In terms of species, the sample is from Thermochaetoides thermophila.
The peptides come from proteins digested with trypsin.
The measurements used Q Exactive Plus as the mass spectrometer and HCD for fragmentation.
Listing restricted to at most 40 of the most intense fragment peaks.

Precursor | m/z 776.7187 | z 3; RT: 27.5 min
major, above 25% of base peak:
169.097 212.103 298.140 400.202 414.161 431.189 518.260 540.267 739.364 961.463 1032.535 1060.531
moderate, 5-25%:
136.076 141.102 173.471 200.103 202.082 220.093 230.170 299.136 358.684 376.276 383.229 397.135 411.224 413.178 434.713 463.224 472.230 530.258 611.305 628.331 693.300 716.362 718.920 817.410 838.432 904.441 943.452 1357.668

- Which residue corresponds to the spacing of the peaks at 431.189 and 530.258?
  It works out to 99.069, which fits valine (V) (residue mass 99.068).

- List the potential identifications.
  [TMT6plex]-GAC[Carbamidomethyl]PTTSGVPAEIEAQVPNSN
Reliability: secure
Competing matches: none found

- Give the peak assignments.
  y2 220.093; y4 431.189; y5 530.258; b3 518.260; b5 716.362; b6 817.410; b7 904.441; b8 961.463; b9 1060.531; b12 1357.668; y2-H2O 202.082; y4-H2O 413.178; y4-NH3 414.161; b8-H2O 943.452; a9 1032.535; internal PA-CO 141.102; internal PA 169.097; internal AQ 200.103; internal PN 212.103; internal PAE 298.140; internal PNS 299.136; internal PAEI 411.224; internal PAEIE 540.267; internal PAEIEA 611.305; intact tag 230.170